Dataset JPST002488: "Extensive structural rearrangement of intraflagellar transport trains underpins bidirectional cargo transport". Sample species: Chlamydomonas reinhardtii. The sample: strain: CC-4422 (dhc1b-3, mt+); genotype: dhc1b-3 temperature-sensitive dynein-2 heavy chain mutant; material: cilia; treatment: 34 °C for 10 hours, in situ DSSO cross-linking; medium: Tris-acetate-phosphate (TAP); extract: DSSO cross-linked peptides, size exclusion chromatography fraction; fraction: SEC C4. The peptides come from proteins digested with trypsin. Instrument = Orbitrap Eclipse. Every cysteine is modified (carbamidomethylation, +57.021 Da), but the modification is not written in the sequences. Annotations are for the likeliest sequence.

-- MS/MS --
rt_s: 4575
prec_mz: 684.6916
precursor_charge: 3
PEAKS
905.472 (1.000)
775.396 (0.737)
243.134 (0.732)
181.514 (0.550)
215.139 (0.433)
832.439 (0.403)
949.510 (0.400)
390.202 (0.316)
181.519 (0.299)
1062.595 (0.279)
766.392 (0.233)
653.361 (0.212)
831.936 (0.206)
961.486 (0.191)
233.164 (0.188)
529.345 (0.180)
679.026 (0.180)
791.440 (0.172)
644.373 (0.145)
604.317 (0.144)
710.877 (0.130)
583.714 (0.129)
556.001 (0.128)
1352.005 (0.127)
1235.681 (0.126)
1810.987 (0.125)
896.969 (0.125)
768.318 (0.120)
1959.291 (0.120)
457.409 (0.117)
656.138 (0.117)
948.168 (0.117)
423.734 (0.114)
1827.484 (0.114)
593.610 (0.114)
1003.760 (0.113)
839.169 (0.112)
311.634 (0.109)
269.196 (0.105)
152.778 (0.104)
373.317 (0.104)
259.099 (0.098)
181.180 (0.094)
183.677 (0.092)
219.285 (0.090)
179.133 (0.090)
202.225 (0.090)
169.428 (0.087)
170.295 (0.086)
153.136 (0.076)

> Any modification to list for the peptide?
No.

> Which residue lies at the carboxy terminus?
Arginine, i.e. R.

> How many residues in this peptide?
The peptide has 17 residues.

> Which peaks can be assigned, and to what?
{"215.139": "a2", "243.134": "b2", "390.202": "b3", "529.345": "y4", "644.373": "y5", "653.361": "y11 2+", "710.877": "y12 2+", "766.392": "y13-H2O 2+", "775.396": "y13 2+", "791.440": "y6", "831.936": "y14 2+", "832.439": "y14 2+ isotope", "905.472": "y15 2+", "949.510": "y8", "961.486": "y16-NH3 2+", "1062.595": "y9"}

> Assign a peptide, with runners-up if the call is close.
#1 LEFLEDDKLGTFDQLLR (0.99)

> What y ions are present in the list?
y4, y5, y6, y8, y9, y11, y12, y13, y14 and y15.

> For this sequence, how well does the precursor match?
The error is -2.2 ppm relative to the theoretical m/z of 684.6931.

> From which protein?
Uncharacterized protein (CHLRE_01g029800v5, A0A2K3E6P4), residues 426 to 442.